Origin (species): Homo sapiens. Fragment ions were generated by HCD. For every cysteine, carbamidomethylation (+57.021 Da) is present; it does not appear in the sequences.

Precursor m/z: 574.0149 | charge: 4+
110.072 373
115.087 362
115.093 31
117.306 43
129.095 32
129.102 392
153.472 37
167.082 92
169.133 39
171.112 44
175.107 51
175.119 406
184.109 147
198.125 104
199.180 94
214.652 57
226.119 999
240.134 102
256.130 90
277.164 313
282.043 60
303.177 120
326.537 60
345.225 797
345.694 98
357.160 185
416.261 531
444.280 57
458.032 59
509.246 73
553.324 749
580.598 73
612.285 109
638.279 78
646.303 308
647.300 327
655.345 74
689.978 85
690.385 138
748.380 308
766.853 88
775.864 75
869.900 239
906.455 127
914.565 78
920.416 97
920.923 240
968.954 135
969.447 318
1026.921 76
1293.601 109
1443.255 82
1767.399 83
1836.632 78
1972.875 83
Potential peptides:
* PQMPTGMEKEEESEHHLQR [99%]
Modified residues: none
Formula: C94H149N29O34S2
Theoretical neutral mass: 2292.0263 Da
Error: +1.8 ppm
Explained intensity: 60%
Cleavages seen: 13 of 18
Observed mass: 2292.030 Da
Order not fixed by the main ion series: P1-Q2, E8-K9, S13-E14
Fragment annotation: 110.072 [immonium H], 175.119 [y1], 198.125 [a2], 226.119 [b2], 256.130 [int PTG], 277.164 [y4++], 303.177 [y2], 345.694 [y5++], 357.160 [b3], 416.261 [y3], 509.246 [y8-H2O++], 553.324 [y4], 612.285 [b6], 638.279 [y10-H2O++], 646.303 [y16+++], 647.300 [y10++], 689.978 [y17+++], 690.385 [y5], 766.853 [y12-H2O++], 775.864 [y12++], 869.900 [y14++], 906.455 [y7], 920.416 [y15++], 968.954 [y16++], 1293.601 [y10], 1972.875 [b17-H2O]